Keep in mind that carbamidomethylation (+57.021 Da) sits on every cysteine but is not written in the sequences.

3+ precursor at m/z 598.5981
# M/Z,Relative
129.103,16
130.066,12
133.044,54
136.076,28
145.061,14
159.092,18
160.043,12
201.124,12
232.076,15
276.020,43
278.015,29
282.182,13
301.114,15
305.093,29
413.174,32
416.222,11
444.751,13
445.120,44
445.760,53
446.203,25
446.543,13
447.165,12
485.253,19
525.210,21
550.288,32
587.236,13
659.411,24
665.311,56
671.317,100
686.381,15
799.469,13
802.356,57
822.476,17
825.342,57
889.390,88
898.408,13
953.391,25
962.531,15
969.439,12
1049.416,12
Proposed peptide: YKFESWGACDGSTGTK (prob. 90%)
Chemical formula: C78H112N20O27S
Error: -0.1 ppm
Intensity explained: 31%
Cleavages seen: 5 of 15
Protein match: Midkine (Mdk, Q9R1S9)
Stretches of unproven order: Y1-W6, G11-K16
Peak identities: 825.342 is y8 | 665.311 is y7 | 133.044 is immonium C(cam) | 550.288 is y6 | 413.174 is y8++ | 136.076 is immonium Y | 953.391 is y10 | 159.092 is immonium W | 129.103 is y1-H2O | 898.408 is b7 | 969.439 is b8

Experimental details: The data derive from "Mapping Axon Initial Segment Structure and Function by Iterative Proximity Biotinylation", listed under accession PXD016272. The material is from Rattus norvegicus. Experimental condition: strain: Sprague-Dawley; material: primary hippocampal neurons; extract: streptavidin pull-down of biotinylated proteins. The proteins were cleaved with trypsin. Fragmentation was done with HCD.